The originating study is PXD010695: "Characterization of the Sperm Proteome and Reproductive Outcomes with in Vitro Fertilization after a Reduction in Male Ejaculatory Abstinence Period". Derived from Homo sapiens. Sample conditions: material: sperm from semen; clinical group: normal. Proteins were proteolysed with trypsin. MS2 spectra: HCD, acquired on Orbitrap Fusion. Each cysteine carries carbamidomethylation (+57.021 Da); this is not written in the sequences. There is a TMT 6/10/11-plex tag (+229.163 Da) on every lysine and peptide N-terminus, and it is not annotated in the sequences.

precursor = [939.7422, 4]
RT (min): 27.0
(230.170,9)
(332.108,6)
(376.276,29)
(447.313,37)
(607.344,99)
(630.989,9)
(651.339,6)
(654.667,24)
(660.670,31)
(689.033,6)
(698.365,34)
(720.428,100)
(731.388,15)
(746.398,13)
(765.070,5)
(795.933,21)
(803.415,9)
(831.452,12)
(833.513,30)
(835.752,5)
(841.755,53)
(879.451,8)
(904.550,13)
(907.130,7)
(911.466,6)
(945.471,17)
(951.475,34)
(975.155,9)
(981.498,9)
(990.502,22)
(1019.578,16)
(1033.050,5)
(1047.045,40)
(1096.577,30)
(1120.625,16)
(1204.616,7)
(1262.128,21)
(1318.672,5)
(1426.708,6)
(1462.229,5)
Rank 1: LKENNHCHVACSALVTDDLTDAIICAK
Certainty: confident
Other contenders: none in contention
Formula: C151[13C]12H270N41[15N]3O50S3
Intensity explained: 90%
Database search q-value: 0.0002
Precursor neutral mass: 3754.940 Da
Peak assignments:
  376.276 y_1
  447.313 y_2
  607.344 y_3
  720.428 y_4
  833.513 y_5
  904.550 y_6
  1019.578 y_7
  1120.625 y_8
  746.398 b_8^2
  795.933 b_9^2
  831.452 b_10^2
  911.466 b_11^2
  990.502 b_13^2
  660.670 b_13^3
  1047.045 b_14^2
  698.365 b_14^3
  1096.577 b_15^2
  731.388 b_15^3
  765.070 b_16^3
  1204.616 b_17^2
  803.415 b_17^3
  1262.128 b_18^2
  841.755 b_18^3
  1318.672 b_19^2
  879.451 b_19^3
  1426.708 b_21^2
  951.475 b_21^3
  1462.229 b_22^2
  975.155 b_22^3
  981.498 b_13-H2O^2
  332.108 int TDD
  230.170 whole tag